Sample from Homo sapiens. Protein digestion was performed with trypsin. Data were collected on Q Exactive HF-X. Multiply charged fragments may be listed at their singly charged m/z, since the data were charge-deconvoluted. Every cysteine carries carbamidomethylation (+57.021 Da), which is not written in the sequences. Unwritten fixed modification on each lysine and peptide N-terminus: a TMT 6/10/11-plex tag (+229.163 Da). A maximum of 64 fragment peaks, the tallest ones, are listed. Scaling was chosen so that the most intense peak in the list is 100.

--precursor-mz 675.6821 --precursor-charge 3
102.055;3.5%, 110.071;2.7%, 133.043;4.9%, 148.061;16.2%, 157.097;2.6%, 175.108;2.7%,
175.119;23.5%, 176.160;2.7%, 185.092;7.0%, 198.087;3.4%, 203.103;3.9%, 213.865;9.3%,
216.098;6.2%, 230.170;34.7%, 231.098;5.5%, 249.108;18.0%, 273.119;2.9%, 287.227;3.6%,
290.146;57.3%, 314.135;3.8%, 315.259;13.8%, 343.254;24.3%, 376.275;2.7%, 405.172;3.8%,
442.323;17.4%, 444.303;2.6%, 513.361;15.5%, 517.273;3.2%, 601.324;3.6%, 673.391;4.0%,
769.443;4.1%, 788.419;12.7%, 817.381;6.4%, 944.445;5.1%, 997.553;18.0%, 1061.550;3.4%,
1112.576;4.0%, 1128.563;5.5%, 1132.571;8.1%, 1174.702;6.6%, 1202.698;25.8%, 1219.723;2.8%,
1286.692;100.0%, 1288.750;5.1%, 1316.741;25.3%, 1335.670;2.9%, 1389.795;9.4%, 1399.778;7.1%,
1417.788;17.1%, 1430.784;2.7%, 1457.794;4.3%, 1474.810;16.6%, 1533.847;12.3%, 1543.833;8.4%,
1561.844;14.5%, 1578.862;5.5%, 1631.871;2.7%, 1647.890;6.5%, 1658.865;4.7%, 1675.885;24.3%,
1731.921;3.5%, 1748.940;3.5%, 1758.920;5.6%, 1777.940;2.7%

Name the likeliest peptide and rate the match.
IVACDGKNTGSNTTE
Assignment confidence: 0.99

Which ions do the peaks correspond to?
230.17 cleaved tag
1202.70 b7
1316.74 b8
343.25 b1
1675.89 b12
249.11 y2
442.32 b2
1417.79 b9
1474.81 b10
148.06 y1
513.36 b3
1561.84 b11
315.26 a1
788.42 b5
1533.85 a11
1389.80 a9
1543.83 b11-H2O
1399.78 b9-H2O
185.09 internal TT-H2O
1174.70 a7
1647.89 a12
216.10 internal NT
1758.92 b13-H2O
231.10 y2-H2O
1288.75 a8
133.04 imm. C(cam)
1658.87 b12-NH3
1457.79 b10-NH3
673.39 b4
203.10 internal TT
102.06 imm. E
198.09 internal NT-H2O
273.12 internal NTG
175.11 internal TT-CO